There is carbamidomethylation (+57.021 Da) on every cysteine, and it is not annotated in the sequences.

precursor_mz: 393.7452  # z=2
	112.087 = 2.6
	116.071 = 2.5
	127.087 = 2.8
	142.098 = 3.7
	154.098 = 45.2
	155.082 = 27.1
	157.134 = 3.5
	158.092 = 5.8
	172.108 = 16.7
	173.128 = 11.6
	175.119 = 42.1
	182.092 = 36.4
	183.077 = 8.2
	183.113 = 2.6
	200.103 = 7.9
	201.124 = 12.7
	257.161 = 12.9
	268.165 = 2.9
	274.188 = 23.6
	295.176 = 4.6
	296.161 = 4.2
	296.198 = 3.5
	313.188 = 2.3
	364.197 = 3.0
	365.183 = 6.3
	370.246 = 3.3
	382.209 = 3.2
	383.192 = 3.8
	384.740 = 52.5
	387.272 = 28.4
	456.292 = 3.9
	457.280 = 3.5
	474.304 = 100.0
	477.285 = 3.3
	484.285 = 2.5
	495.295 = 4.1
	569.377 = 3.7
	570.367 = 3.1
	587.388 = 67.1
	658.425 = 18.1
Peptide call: QALSLVR, probability 0.99
Mods: none
Molecular formula: C34H63N11O10
Theoretical neutral mass: 785.4759 Da
Matched intensity: 82%
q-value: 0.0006
From protein: Laminin subunit gamma-2 (LAMC2, Q13753)
Stretches of unproven order: none
Peak assignments:
immonium R-NH3	112.087
y1-NH3	158.092
a2	172.108
internal LS-CO	173.128
y1	175.119
b2-H2O	182.092
b2-NH3	183.077
internal LS-H2O	183.113
b2	200.103
internal LS	201.124
y2-NH3	257.161
y2	274.188
b3-H2O	295.176
b3-NH3	296.161
b3	313.188
y3-NH3	370.246
b4-H2O	382.209
b4-NH3	383.192
parent-H2O²⁺	384.740
y3	387.272
y4-H2O	456.292
y4-NH3	457.280
y4	474.304
b5-H2O	495.295
y5-H2O	569.377
y5-NH3	570.367
y5	587.388
y6	658.425

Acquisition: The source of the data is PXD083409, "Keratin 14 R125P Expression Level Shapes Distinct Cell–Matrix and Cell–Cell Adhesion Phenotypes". Sample: Homo sapiens. Conditions of this sample: material: integrin adhesion complexes from keratinocytes; time: 72 h culture; extract: DTBP-crosslinked integrin adhesion complex isolation, in-gel trypsin digestion. Cleaved with trypsin. Acquisition instrument: Q Exactive HF.